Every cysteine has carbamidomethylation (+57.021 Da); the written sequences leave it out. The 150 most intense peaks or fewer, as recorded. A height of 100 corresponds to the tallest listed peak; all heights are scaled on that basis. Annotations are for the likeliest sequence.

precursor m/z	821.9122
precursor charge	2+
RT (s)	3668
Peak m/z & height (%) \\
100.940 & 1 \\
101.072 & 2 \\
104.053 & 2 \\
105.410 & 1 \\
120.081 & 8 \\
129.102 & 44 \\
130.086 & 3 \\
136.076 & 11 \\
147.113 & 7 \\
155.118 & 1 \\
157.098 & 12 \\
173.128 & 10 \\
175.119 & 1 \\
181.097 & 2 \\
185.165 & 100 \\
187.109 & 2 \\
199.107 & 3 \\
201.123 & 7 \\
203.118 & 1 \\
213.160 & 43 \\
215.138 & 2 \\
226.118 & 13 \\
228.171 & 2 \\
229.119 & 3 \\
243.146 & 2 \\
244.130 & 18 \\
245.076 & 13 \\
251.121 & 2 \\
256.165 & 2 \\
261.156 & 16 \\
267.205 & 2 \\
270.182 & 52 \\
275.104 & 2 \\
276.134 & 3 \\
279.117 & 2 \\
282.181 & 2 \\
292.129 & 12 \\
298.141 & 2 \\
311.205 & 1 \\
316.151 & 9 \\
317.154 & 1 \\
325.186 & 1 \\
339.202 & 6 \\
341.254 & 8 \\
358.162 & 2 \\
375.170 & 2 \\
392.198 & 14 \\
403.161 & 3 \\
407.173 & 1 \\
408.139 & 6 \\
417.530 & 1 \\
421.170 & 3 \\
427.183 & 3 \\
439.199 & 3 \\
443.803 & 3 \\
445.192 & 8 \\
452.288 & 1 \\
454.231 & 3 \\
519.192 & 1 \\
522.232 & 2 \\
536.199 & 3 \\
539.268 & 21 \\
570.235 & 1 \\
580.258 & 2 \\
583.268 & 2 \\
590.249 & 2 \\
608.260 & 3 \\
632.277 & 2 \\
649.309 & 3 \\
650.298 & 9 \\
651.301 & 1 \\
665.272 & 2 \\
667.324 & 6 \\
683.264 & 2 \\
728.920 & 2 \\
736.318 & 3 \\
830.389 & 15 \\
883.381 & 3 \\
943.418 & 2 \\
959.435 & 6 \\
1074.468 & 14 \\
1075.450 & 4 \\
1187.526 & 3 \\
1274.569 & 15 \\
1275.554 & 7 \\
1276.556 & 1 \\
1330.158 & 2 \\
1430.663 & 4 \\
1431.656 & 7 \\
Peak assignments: a2 at 185.165, b3 at 270.182, y1-H2O at 129.102, b2 at 213.160, y4 at 539.268, y2-NH3 at 244.130, y2 at 261.156, y6 at 830.389, y10 at 1274.569, y3 at 392.198, y8 at 1074.468, int(DE) at 245.076, int(YQ) at 292.129, int(VG) at 157.098, imm. Y at 136.076, int(SL-CO) at 173.128, int(SLD) at 316.151, y5-NH3 at 650.298, imm. F at 120.081, int(SLDE) at 445.192, y12 isotope at 1431.656, y1 at 147.113, int(SL) at 201.123, y7 at 959.435, y5 at 667.324, int(DEY) at 408.139, y12 at 1430.663, int(EYQ-H2O) at 403.161, y9 at 1187.526, int(DEYQ) at 536.199, y1-NH3 at 130.086, int(YQF) at 439.199, int(QF) at 276.134, int(EYQ) at 421.170, int(LD) at 229.119, y3-NH3 at 375.170, y4-NH3 at 522.232, int(FM-CO) at 251.121, y2-H2O at 243.146, int(VS) at 187.109, int(LDE) at 358.162, int(SLD-H2O) at 298.141, int(VGV) at 256.165, imm. M at 104.053, int(FM) at 279.117, imm. Q at 101.072, int(YQFM) at 570.235, int(QFM) at 407.173, y5-NH3 isotope at 651.301, int(SLD) isotope at 317.154
Matches:
#1 IVGVSLDEYQFMNK, probability 99%
Modified residues: none; Molecular formula: C74H115N17O23S; Mass error: +1.6 ppm; Share of listed intensity explained: 84%; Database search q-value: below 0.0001; Neutral mass: 1641.810 Da

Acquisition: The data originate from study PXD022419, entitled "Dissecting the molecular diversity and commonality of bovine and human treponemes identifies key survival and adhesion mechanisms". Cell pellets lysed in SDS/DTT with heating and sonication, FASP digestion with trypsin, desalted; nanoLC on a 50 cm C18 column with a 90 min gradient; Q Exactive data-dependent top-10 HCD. The sample: material: cell pellet. Digestion of the proteins employed trypsin. Mass spectrometer: Q Exactive.